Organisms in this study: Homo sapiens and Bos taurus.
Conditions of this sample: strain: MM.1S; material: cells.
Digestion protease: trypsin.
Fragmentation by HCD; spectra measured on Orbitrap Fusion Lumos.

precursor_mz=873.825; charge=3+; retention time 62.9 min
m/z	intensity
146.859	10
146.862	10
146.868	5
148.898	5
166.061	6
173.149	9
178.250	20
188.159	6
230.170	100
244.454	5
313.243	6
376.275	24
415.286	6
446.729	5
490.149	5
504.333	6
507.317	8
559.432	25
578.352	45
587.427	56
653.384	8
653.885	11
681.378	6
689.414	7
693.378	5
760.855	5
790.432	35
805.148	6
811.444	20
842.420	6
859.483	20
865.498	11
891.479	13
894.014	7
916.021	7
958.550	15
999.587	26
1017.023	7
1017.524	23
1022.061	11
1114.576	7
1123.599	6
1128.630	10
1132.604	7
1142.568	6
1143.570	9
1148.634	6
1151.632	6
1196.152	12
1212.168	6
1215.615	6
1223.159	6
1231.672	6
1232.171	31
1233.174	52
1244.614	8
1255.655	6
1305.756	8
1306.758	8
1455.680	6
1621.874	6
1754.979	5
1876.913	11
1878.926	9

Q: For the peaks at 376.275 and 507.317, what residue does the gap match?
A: Difference 131.042, in line with methionine (M) (residue mass 131.040).

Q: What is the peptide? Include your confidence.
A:
  (tmt)-K(tmt)PAEDEWGK(tmt)TPDAMK(tmt) [firm]

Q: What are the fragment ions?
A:
y1	376.275
y2	507.317
y3	578.352
y4	693.378
y5	790.432
y6	891.479
y8	1305.756
y8++	653.384
y14++	1017.023
b1	587.427
b5	999.587
b6	1128.630
a1	559.432
tag ion	230.170
y8++ isotope	653.885
y8 isotope	1306.758

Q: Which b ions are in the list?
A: b1, b5 and b6.

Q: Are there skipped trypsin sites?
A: The number of missed sites is 1: after K9.

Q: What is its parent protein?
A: Ferritin light chain (FTL, P02792, Homo sapiens), residues 84 to 98.